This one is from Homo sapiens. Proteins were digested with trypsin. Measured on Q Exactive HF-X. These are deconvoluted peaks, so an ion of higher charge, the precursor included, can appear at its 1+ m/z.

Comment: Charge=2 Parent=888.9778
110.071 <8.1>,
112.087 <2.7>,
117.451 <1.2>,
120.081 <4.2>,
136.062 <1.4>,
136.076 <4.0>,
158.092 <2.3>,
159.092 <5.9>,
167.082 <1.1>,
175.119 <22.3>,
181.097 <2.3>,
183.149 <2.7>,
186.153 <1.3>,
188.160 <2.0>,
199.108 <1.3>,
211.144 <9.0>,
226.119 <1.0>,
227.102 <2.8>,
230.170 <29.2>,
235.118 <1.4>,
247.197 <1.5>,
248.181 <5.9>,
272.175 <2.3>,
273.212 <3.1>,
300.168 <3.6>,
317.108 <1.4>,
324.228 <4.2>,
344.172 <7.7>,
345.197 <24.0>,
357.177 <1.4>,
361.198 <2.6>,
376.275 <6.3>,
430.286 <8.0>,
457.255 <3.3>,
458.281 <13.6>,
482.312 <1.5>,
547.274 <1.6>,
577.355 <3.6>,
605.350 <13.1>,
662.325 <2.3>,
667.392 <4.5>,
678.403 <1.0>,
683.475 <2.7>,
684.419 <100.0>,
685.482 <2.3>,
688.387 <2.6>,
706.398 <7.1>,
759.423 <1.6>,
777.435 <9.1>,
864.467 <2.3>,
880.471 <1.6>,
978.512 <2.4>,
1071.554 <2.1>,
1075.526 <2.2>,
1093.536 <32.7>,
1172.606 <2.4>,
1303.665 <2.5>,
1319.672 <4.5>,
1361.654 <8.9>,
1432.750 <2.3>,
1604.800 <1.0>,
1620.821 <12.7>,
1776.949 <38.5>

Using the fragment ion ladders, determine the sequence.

The precursor appears at m/z 888.9778 with charge 2+; its neutral mass is 1775.941 Da.

y ladder (C-terminus first), start = water + proton (19.018):
y1 175.119: +156.101 = R
y2 361.198: +186.079 = W
y ion 684.419: +323.221 = an unread stretch
y ion 1071.554: +387.135 = an unread stretch
y ion 1172.606: +101.052 = T
y ion 1319.672: +147.066 = F
y ion 1432.750: +113.078 = L/I
Mass difference, last y ion to MH+: 344.20 = D with the terminal +229.16

b fragments, read from the N-terminus, starting with one proton (1.007):
b1 345.197: +344.190 = D with the terminal +229.16
b2 458.281: +113.084 = L/I
b3 605.350: +147.069 = F
b4 706.398: +101.048 = T
b5 777.435: +71.037 = A
b6 864.467: +87.032 = S
b7 978.512: +114.045 = N
b8 1093.536: +115.024 = D
b10 1303.665: +210.129 = perhaps L/I + P (order unknown)
Remainder from the last b ion to MH+ minus water: 455.27 = an unread stretch

Across the two ladders, b 1303.665 to the complement of y 361.198: 113.09 = L/I

Result: [TMT6plex]-DLFTASND[210.129]LWR, incomplete where a mass is shown. I and L are not distinguished.

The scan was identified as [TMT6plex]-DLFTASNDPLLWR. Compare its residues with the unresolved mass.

210.129: PL, 210.137 by calculation
Its calculated mass is 1775.941 Da, and the precursor gives 1775.941.

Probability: 99%
Marked peaks:
| m/z | ion |
|---|---|
| 175.119 | y1 |
| 361.198 | y2 |
| 684.419 | y5 |
| 1071.554 | y9 |
| 1172.606 | y10 |
| 1319.672 | y11 |
| 1432.750 | y12 |
| 345.197 | b1 |
| 458.281 | b2 |
| 605.350 | b3 |
| 706.398 | b4 |
| 777.435 | b5 |
| 864.467 | b6 |
| 978.512 | b7 |
| 1093.536 | b8 |
| 1303.665 | b10 |
| 158.092 | y1-NH3 |
| 344.172 | y2-NH3 |
| 667.392 | y5-NH3 |
| 688.387 | b4-H2O |
| 759.423 | b5-H2O |
| 1075.526 | b8-H2O |
| 430.286 | a2 |
| 577.355 | a3 |
| 678.403 | a4 |
| 880.471 | p-NH3++ |
| 1776.949 | p |
| 183.149 | int PL-CO |
| 211.144 | int PL |
| 272.175 | int LW-CO |
| 300.168 | int LW |
| 317.108 | int SND |
| 324.228 | int PLL |
| 112.087 | imm R-NH3 |
| 120.081 | imm F |
| 159.092 | imm W |
| 230.170 | intact tag |